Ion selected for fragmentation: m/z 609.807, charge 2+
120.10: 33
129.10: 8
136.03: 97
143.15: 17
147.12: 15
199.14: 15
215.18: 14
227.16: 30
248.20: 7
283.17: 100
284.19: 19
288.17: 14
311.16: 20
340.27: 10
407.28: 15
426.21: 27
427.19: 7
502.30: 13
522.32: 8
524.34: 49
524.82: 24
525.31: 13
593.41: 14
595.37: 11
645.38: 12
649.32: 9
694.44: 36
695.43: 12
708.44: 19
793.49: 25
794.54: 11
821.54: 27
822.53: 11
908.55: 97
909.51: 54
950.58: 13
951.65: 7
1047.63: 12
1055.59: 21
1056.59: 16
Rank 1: YFDVTADFIK, 99%
PTMs: none | Formula: C59H83N11O17 | Theoretical neutral mass: 1217.5968 Da | Explained intensity: 57% | Bonds covered: 8 of 9 | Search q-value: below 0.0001 | Protein's organism: Nitrosopumilus maritimus | Measured neutral mass: 1217.599 Da | Residues the ladder does not order: F8-I9
Peak identities: 283.17 (a2), 908.55 (y8), 909.51 (y8 M+1), 694.44 (y6), 120.10 (imm. F), 426.21 (b3), 793.49 (y7), 1055.59 (y9), 311.16 (b2), 1056.59 (y9 M+1), 407.28 (y3), 147.12 (y1), 593.41 (y5), 288.17 (y5-H2O++), 525.31 (b4), 695.43 (y6 M+1), 794.54 (y7 M+1), 522.32 (y4), 129.10 (y1-H2O), 427.19 (b3 M+1)

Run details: Material from Nitrosopumilus maritimus SCM1 was analysed. enzyme=trypsin. Spectra from Orbitrap Fusion. Fragment tolerance: 0.5 m/z.